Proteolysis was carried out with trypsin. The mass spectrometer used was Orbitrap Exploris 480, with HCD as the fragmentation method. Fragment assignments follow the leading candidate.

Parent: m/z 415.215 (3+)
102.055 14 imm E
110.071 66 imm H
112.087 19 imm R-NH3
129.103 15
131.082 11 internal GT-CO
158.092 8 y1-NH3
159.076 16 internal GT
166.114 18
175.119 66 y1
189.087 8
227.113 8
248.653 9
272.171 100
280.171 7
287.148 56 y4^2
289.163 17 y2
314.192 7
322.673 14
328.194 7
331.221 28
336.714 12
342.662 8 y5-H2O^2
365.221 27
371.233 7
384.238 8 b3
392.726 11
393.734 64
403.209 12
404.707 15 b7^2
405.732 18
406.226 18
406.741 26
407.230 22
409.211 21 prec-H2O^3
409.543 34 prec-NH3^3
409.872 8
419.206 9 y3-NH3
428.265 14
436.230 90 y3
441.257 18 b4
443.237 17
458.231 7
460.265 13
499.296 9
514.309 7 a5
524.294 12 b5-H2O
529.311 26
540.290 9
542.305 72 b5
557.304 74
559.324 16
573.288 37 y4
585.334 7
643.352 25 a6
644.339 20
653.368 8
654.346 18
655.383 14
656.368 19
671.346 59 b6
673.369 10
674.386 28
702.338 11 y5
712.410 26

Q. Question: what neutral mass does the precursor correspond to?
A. 1242.623 Da, calculated as (m/z − 1.00728) × 3.

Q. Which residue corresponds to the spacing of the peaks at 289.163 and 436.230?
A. Measured gap 147.067 versus residue mass 147.068: a match to phenylalanine (F).

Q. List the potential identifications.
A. RVQGTEHFNR
Estimated confidence: 99%

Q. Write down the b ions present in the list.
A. b3, b4, b5, b6 and b7.